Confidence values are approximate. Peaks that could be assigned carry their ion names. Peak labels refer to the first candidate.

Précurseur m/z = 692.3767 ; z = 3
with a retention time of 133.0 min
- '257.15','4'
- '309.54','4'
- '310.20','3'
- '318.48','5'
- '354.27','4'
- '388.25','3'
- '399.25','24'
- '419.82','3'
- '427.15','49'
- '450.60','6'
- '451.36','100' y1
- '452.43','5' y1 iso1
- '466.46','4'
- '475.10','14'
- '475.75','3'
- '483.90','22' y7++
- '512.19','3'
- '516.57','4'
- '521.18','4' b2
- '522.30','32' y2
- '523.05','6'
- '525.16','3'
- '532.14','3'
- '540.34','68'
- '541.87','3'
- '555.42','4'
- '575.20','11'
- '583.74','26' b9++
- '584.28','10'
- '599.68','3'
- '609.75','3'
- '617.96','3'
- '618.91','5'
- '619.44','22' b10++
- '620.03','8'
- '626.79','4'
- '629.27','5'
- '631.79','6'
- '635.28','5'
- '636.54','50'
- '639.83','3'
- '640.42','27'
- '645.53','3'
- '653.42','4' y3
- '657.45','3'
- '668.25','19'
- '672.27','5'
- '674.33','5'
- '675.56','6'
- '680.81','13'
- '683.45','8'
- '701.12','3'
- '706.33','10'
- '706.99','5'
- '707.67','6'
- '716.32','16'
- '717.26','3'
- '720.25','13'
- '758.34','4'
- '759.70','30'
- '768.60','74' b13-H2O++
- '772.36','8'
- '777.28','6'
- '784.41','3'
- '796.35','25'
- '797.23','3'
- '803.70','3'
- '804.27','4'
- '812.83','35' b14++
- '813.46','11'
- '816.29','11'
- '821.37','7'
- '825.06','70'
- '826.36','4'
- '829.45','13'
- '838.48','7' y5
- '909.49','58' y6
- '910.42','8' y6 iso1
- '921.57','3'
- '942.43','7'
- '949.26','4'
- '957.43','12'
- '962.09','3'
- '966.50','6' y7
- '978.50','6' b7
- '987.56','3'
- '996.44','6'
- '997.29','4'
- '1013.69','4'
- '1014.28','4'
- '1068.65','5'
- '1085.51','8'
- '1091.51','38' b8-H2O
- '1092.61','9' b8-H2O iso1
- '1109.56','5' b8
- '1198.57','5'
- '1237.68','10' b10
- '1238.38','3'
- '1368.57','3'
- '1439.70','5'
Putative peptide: [TMTpro]-DTVTTGVMGAANMAK[TMTpro], probable, 95%
Formula: C75[13C]14H153N19[15N]4O28S2 | Theoretical neutral mass: 2074.1048 Da | Precursor mass error: +1.7 ppm | Share of listed intensity explained: 38% | Neutral mass: 2074.108 Da | Order taken from the database: D1-T2, V3-V7, A11-N12

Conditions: Sample organism: Mus musculus. Conditions of this sample: material: retina; mixed conditions: nine mouse strains at 4, 12 and 18 months, both sexes, plus pooled carrier channel. The proteins underwent trypsin digestion. Spectra from Orbitrap Eclipse, fragmentation method CID. Expect fragment mass errors of up to 0.5 m/z.